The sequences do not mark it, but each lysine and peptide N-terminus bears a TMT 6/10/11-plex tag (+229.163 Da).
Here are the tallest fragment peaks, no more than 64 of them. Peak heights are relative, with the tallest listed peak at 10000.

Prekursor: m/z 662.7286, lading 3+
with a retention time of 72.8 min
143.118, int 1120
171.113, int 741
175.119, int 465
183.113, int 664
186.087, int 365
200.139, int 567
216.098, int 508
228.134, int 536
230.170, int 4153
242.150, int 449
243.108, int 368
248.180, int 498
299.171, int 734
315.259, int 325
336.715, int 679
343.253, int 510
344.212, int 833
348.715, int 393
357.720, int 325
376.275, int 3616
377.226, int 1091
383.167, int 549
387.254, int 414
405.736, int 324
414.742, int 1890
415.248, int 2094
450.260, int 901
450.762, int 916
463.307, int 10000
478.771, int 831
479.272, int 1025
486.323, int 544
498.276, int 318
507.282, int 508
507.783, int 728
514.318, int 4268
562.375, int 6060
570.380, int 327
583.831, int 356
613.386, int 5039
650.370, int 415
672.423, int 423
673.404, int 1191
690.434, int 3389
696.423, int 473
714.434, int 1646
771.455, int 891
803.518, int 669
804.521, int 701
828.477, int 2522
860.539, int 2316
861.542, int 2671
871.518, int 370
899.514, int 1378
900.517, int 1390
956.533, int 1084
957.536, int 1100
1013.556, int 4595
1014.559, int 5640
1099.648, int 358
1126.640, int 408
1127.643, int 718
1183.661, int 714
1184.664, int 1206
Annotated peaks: 143.118: internal AV-CO, 171.113: internal AV, 186.087: internal GGA, 200.139: internal QV-CO, 216.098: internal TGG, 228.134: internal QV, 230.170: cleaved tag, 242.150: internal LQ, 243.108: internal GGAG, 299.171: internal GLQ, 336.715: y4-H2O++, 344.212: b1, 376.275: y1, 387.254: a2, 415.248: b2, 463.307: y2, 486.323: a3, 514.318: b3, 562.375: y3, 613.386: b4, 672.423: y4-H2O, 673.404: y4-NH3, 690.434: y4, 696.423: b5-H2O, 714.434: b5, 771.455: b6, 803.518: y5, 828.477: b7, 860.539: y6, 871.518: a8, 899.514: b8, 900.517: b8 isotope, 956.533: b9, 957.536: b9 isotope, 1013.556: b10, 1014.559: b10 isotope, 1126.640: b11, 1183.661: b12
Peptide call: NAVVTGGAGGIGLQVSK (confidence 99%)
Molecular formula: C81[13C]8H154N22[15N]2O26; Theoretical neutral mass: 1985.1675 Da; Matched intensity: 79%; Order not shown by the fragments: none

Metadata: Sample species: Drosophila melanogaster. Recorded for this sample: run type: fraction series; strain: w1118; material: thorax (skeletal muscle), male; mixed conditions: age 1 week and 8 weeks; fraction: 1. The digestion used trypsin. The instrument was Orbitrap Fusion, and the fragmentation method was HCD.